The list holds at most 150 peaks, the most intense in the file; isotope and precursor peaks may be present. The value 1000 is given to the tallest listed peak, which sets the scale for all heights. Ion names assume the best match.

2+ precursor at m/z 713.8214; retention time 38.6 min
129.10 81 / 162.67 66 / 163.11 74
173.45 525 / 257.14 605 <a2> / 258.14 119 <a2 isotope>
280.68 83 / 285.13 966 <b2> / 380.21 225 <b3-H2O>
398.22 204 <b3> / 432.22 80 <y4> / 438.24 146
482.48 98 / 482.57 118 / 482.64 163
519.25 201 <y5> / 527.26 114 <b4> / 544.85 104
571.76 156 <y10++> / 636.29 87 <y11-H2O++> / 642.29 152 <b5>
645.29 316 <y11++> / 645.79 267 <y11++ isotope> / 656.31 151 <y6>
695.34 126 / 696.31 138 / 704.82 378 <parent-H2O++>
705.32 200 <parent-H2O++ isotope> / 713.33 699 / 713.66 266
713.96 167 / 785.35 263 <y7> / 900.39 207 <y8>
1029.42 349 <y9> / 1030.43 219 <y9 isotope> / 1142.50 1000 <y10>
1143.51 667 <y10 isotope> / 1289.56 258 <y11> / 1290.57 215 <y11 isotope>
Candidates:
* HFLEDEHSGAER (confidence 99%)
Chemical formula: C60H87N19O22
Monoisotopic mass: 1425.6273 Da
Precursor mass error: +0.7 ppm
Share of listed intensity explained: 72%
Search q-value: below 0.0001
Protein match: Uroporphyrinogen decarboxylase (ABID13_000135, A0AA41FBU5)
Order not shown by the fragments: G9-R12

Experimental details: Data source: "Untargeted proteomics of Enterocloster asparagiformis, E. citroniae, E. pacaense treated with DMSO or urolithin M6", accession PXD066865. The sample: material: cell lysate; treatment: vehicle (DMSO); time: 4 h. Digestion enzyme: trypsin. Measured on Orbitrap Fusion.